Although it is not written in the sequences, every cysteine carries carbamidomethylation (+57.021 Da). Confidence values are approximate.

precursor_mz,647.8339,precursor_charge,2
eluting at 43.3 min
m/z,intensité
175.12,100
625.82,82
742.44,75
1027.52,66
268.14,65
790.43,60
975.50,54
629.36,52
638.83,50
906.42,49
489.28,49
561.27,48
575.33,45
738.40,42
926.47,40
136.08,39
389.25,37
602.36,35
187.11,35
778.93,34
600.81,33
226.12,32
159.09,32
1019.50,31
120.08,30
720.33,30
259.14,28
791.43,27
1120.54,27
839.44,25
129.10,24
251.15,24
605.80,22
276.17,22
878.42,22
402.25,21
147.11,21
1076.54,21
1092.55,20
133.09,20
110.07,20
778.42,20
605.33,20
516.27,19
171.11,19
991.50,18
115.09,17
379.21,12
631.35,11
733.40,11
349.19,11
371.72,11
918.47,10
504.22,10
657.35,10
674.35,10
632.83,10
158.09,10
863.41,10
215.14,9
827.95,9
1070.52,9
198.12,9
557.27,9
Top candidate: (pyro)-QRTSTYWLTR [near certain]
Monoisotopic mass: 1293.6466 Da | Precursor error: +5.1 ppm | Matched intensity: 43% | Bond coverage: 8 of 9 | Organism: Homo sapiens | Observed mass: 1293.653 Da | Residues the ladder does not order: Q1-R2
Ions assigned:
  175.12 y1
  276.17 y2
  389.25 y3
  575.33 y4
  738.40 y5
  839.44 y6
  926.47 y7
  1027.52 y8
  268.14 b2
  557.27 b5
  720.33 b6
  906.42 b7
  1019.50 b8
  1120.54 b9
  158.09 y1-NH3
  259.14 y2-NH3
  878.42 a7
  991.50 a8
  1092.55 a9
  638.83 p-H2O²⁺
  136.08 Imm-Y
  159.09 Imm-W

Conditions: The sample was taken from Homo sapiens. Proteolysis: trypsin. Fragmentation mode: HCD.